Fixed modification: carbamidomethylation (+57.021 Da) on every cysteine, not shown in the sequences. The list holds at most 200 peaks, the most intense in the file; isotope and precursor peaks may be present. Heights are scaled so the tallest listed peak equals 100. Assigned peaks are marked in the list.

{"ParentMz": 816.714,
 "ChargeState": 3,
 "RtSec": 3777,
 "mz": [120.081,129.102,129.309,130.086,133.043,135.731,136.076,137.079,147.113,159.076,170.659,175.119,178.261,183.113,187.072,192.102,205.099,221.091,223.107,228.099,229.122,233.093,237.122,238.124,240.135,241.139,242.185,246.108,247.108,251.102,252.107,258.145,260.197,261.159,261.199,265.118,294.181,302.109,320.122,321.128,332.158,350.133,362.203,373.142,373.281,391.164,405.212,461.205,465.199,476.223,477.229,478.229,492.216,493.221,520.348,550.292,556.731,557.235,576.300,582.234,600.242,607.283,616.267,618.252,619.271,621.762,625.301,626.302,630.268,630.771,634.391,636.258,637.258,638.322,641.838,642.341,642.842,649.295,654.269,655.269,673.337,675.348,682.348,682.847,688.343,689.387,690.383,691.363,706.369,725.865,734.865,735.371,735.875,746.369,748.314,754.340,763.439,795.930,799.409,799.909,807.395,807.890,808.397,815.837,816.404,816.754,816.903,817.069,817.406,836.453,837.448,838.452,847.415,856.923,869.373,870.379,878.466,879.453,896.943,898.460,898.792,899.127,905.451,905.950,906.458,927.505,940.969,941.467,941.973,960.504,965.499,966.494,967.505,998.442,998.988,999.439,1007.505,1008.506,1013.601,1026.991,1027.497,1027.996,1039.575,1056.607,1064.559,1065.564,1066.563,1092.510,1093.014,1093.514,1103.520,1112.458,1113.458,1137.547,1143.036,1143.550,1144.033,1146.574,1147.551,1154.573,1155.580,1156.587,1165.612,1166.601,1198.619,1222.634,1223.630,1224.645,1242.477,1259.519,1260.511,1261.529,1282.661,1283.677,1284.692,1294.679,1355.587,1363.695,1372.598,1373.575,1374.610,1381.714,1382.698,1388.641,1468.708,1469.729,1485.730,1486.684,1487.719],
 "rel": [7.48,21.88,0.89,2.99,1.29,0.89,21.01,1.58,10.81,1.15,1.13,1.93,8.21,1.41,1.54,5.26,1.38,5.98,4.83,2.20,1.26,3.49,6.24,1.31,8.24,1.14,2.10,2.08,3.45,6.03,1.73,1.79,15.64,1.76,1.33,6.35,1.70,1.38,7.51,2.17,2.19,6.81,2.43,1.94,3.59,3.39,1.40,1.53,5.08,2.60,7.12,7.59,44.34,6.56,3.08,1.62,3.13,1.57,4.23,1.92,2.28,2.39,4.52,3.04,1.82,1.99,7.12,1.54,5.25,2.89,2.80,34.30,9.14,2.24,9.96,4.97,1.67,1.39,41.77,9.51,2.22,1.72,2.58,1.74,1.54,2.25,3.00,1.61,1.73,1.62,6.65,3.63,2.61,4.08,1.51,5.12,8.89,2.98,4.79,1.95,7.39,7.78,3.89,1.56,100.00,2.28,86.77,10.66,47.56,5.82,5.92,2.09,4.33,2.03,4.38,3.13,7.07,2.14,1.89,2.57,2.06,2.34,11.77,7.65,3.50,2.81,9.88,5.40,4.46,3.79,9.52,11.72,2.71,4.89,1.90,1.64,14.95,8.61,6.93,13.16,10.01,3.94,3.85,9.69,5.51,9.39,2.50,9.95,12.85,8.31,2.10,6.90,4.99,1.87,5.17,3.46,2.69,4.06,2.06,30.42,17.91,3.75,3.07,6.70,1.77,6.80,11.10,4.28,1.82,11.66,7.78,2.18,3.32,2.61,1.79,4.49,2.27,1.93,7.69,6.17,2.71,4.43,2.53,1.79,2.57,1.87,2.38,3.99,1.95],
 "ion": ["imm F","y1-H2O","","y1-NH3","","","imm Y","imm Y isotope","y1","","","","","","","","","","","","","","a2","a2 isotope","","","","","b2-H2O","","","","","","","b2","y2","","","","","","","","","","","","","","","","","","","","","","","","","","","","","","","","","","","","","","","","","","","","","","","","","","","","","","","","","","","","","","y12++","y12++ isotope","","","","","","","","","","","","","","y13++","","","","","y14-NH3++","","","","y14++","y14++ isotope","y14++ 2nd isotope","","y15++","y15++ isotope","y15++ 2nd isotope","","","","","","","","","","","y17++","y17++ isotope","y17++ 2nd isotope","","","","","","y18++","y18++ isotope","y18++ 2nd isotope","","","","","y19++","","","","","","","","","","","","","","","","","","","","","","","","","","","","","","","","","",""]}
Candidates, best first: {"YTMGDAPDFDRSQWLNEKFK": "90%"}
Elemental formula: C110H158N28O34S | Calculated monoisotopic mass: 2447.1216 Da | Bond coverage: 9 of 19 | Precursor neutral mass: 2447.120 Da | Order not fixed by the main ion series: G4-D5, F9-K18

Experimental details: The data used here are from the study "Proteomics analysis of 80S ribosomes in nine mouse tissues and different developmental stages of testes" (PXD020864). Sample from Mus musculus. Sample details: material: kidney; time: adult; extract: 80S ribosome (monosome) proteins. Digestion was done with trypsin. The instrument in this experiment was Orbitrap Fusion Lumos; ions were fragmented by HCD.